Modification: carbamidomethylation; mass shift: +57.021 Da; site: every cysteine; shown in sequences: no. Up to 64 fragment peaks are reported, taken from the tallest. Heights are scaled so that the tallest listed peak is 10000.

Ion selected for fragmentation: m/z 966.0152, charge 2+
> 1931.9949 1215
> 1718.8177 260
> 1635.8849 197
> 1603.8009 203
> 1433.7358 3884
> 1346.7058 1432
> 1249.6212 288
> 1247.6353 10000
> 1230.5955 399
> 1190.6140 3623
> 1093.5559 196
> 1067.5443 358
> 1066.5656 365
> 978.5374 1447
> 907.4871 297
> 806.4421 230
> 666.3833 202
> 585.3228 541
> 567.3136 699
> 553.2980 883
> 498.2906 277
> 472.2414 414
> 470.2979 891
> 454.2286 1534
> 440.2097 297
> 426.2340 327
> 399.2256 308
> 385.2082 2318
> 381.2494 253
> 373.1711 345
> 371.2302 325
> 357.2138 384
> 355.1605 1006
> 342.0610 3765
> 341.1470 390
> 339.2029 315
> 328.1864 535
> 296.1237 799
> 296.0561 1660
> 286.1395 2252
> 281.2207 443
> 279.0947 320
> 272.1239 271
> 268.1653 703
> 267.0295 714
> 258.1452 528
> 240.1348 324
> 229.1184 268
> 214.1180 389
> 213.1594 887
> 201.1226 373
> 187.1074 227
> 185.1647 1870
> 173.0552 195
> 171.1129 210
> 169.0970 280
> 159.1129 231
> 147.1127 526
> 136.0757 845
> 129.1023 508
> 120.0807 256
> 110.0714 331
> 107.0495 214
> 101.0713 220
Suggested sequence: VIDGLSVGPDATRVGVVNY (confidence 99%)
Modified residues: none; Elemental formula: C85H139N23O28; Calculated mass: 1930.0160 Da; Mass error: -0.1 ppm; Intensity explained: 67%; Source protein: Matrilin-1 (matn1, A5WWJ4); Residues: 64-82; Observed mass: 1930.016 Da; Termini: one end was not made by the enzyme; Stretches of unproven order: V1-I2, A11-V17, N18-Y19
Peak assignments: imm. Y 136.0757 | int SV-CO 159.1129 | int SV-H2O 169.0970 | int GL 171.1129 | int DG 173.0552 | a2 185.1647 | int SV 187.1074 | int LS 201.1226 | b2 213.1594 | int VN 214.1180 | int ID 229.1184 | int GLS-H2O 240.1348 | int GLS 258.1452 | y2-NH3 279.0947 | int IDG 286.1395 | y2 296.1237 | b3 328.1864 | int GPDA 341.1470 | a4 357.2138 | int DGLS 373.1711 | b4 385.2082 | int IDGL 399.2256 | a5 470.2979 | b5 498.2906 | b6-H2O 567.3136 | b6 585.3228 | b7-H2O 666.3833 | y9 978.5374 | y10 1093.5559 | y11 1190.6140 | y12 1247.6353 | y13 1346.7058 | y14 1433.7358

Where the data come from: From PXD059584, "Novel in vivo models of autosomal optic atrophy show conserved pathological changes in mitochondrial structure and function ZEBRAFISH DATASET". Sample from Danio rerio. The sample: material: larval heads. The proteins were cleaved with trypsin. The spectra were recorded on Q Exactive. Fragment m/z values are singly charged equivalents where a charge could be assigned, and as recorded otherwise.